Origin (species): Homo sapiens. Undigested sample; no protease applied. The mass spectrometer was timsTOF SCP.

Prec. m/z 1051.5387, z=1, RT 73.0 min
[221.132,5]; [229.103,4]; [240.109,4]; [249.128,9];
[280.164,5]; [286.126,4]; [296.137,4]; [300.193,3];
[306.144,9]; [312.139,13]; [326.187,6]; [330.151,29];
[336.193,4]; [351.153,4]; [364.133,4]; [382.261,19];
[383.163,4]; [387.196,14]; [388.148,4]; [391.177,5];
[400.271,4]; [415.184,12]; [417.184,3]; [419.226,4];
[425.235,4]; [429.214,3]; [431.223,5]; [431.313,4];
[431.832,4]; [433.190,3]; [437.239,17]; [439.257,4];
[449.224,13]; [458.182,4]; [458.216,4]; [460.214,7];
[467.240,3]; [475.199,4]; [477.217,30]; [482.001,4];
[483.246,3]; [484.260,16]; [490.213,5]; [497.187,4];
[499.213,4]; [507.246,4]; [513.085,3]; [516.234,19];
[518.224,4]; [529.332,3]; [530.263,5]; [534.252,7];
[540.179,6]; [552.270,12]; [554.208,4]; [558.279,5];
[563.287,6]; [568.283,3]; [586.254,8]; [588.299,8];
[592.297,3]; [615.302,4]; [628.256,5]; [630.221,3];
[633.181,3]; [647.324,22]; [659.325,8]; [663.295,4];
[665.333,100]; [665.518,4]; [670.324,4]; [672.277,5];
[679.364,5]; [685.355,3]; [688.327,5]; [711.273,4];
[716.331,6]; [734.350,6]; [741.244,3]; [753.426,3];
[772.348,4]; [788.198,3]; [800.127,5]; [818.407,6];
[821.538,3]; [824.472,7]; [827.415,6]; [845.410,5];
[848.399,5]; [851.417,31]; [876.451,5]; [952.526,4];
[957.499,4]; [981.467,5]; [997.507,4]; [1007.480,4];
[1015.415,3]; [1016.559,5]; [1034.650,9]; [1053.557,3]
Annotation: {"336.193": "y3", "437.239": "y4", "568.283": "y5", "665.333": "y6", "851.417": "y7", "387.196": "b3", "484.260": "b4", "615.302": "b5", "716.331": "b6", "419.226": "y4-18", "647.324": "y6-18", "845.410": "b7-18", "306.144": "internal TFG", "312.139": "internal PMT-18", "330.151": "internal PMT", "415.184": "internal WPM", "477.217": "internal PMTF", "516.234": "internal WPMT"}
Shortlist:
- SLWPMTFGL [secure]
PTMs: none
Molecular formula: C51H74N10O12S
Calculated monoisotopic mass: 1050.5208 Da
Matched intensity: 46%
Bonds covered: 5 of 8
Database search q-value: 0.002
From protein: NADH dehydrogenase [ubiquinone] iron-sulfur protein 7, mitochondrial (NDUFS7, O75251)
Position in protein: 78-86
Organism: Homo sapiens
Precursor neutral mass: 1050.531 Da
Order not shown by the fragments: S1-L2, F7-L9